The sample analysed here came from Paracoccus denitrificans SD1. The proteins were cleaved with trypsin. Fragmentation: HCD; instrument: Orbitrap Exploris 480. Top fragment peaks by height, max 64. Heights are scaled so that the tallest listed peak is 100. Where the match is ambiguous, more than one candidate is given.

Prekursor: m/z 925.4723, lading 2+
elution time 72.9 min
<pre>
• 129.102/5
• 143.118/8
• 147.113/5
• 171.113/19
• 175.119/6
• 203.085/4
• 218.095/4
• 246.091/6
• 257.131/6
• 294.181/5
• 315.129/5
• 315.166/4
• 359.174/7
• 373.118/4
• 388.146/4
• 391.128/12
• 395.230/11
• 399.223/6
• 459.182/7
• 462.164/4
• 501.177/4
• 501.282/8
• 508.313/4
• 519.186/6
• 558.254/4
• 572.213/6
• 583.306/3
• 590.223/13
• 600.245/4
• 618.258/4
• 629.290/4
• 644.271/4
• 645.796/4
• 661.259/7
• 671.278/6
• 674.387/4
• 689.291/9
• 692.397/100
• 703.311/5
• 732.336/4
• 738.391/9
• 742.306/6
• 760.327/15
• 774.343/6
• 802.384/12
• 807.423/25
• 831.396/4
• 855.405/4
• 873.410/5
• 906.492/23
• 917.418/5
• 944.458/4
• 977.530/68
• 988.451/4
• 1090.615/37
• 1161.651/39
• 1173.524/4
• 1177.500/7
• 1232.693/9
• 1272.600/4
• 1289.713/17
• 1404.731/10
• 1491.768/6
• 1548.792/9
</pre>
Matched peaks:
mz,ion
147.113,y1
294.181,y2
395.230,y3
508.313,y4
692.397,y6
807.423,y7
906.492,y8
977.530,y9
1090.615,y10
1161.651,y11
1232.693,y12
1289.713,y13
1404.731,y14
1491.768,y15
1548.792,y16
171.113,b2
359.174,b4
618.258,b7
689.291,b8
760.327,b9
873.410,b10
944.458,b11
129.102,y1-H2O
674.387,y6-H2O
600.245,b7-H2O
671.278,b8-H2O
855.405,b10-H2O
143.118,a2
732.336,a9
203.085,internal AM
315.129,internal DGAA
391.128,internal MGSD
399.223,internal IAVD
Top candidate: VAMGSDGAAIAVDPSLTFK - 99%
Modified residues: none | Elemental formula: C81H132N20O27S | Calculated monoisotopic mass: 1848.9292 Da | Mass error: +0.5 ppm | Bond coverage: 16 of 18 | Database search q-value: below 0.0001 | Protein's organism: Paracoccus denitrificans | Neutral mass: 1848.930 Da | Stretches of unproven order: V1-A2, P14-S15